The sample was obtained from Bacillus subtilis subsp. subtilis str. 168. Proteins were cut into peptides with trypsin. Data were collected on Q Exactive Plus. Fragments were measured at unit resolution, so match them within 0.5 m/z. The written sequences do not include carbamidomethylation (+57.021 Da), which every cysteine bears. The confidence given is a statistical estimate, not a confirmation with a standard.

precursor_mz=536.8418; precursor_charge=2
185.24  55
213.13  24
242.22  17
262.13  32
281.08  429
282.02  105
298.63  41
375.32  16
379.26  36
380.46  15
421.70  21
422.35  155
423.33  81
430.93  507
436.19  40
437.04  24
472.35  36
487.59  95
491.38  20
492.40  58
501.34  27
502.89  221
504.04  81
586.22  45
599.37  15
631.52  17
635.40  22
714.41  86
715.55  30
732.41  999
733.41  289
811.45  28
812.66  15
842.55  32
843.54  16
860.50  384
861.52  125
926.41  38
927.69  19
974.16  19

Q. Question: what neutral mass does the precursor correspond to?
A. It comes to 1071.669 Da, via (m/z − 1.00728) × 2.

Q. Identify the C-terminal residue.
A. It is lysine (K).

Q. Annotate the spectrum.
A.
ion	m/z
y2 +DK	262.13
y5 +LFL	635.40
y6 +P	732.41
y7 +K	860.50
y7(2+)	430.93
y8(2+) +I	487.59
b2 +VI	213.13
b7	811.45
b8 +D	926.41
y6-18	714.41
y7-18	842.55
y7-18(2+)	421.70
a2	185.24
y6-18 isotope	715.55
y6 isotope	733.41
y7 isotope	861.52

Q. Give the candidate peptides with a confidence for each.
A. VIKPLFLDK
Certainty: 0.99

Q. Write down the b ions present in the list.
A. b2, b7 and b8.

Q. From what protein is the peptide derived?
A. DNA methyltransferase A (dnmA, O31504), residues 305 to 313.

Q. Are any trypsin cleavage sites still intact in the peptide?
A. No missed sites.

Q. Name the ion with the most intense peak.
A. The signal at m/z 732.41 corresponds to y6, namely the last 6 residues (PLFLDK), charge 1+.